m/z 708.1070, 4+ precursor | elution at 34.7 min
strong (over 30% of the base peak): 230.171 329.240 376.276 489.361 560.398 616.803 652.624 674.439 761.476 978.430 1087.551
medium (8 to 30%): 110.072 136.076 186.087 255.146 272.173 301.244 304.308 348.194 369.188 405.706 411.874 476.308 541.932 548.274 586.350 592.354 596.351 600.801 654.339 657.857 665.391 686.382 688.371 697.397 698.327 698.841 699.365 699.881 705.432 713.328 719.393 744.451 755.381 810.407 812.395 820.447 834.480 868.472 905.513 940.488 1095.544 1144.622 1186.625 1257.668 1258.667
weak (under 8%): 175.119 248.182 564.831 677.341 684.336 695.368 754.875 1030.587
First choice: (tmt)-RGHDDLGDHYLDC(cam)GDLSNALK(tmt), firm
Formula: C114[13C]8H191N33[15N]2O40S | Theoretical neutral mass: 2828.3917 Da | Mass error: +2.5 ppm | Intensity explained: 52% | Protein's organism: Rattus norvegicus | Measured neutral mass: 2828.399 Da
Explained peaks: y1 +K(tmt) (376.276), y2 +L (489.361), y3 +A (560.398), y4 +N (674.439), y5 +S (761.476), b4(2+) (348.194), b5 +D (810.407), b5(2+) (405.706), b8 +LGD (1095.544), b8(2+) (548.274), b9(2+) +H (616.803), b10(2+) +Y (698.327), b11(2+) +L (754.875), b12(2+) +D (812.395), b12(3+) (541.932), b15(2+) +C(cam)GD (978.430), b15(3+) (652.624), y5-NH3 (744.451), int(NA) (186.087), H immonium (110.072), Y immonium (136.076), whole tag (230.171), b11(2+) isotope (755.381)

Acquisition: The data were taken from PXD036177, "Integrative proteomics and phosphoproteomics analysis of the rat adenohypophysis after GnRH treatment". Sampled organism(s): Rattus norvegicus. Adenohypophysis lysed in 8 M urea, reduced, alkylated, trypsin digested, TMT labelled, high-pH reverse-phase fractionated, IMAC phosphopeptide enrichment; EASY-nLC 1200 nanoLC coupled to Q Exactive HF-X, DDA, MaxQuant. Conditions of this sample: material: adenohypophysis; multiplexed conditions: negative control and GnRH (gonadorelin) treated. Enzyme used for proteolysis: trypsin. Fragmentation: HCD.